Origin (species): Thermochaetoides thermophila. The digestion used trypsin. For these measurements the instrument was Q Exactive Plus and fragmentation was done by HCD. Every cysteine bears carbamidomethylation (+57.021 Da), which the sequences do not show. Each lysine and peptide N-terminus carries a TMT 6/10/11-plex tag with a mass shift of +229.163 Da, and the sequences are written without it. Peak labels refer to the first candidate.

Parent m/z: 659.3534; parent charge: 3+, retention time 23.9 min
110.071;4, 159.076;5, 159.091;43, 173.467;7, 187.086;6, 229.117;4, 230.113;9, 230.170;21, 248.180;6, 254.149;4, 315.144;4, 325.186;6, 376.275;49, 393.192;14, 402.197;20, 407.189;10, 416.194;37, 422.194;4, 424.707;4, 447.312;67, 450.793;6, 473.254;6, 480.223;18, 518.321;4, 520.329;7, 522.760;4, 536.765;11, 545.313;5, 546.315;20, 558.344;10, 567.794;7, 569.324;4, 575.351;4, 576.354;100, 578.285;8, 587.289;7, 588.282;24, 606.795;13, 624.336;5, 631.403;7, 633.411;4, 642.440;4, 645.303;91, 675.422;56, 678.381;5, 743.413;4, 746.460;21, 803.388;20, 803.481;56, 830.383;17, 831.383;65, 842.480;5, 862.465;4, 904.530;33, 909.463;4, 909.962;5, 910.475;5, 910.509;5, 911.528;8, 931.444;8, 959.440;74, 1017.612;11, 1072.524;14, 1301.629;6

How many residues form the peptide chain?
15 residues in total.

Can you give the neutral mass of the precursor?
Subtract 1.00728 from the m/z and multiply the result by 3: 1975.038 Da.

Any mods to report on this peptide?
No, there is none to report.

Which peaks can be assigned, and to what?
159.08: int(TG), 159.09: immonium W, 229.12: int(VE), 230.11: int(TGA), 230.17: whole tag, 315.14: int(WQ), 376.28: y1, 447.31: y2, 473.25: b3, 558.34: y3-H2O, 576.35: y3, 588.28: b4, 645.30: b5, 675.42: y4, 746.46: y5, 803.39: a6, 803.48: y6, 831.38: b6, 904.53: y7, 931.44: a7, 959.44: b7, 1017.61: y8, 1072.52: b8, 1301.63: b11

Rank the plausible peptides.
GGEDGWQLTGAVEAK (confidence 0.99)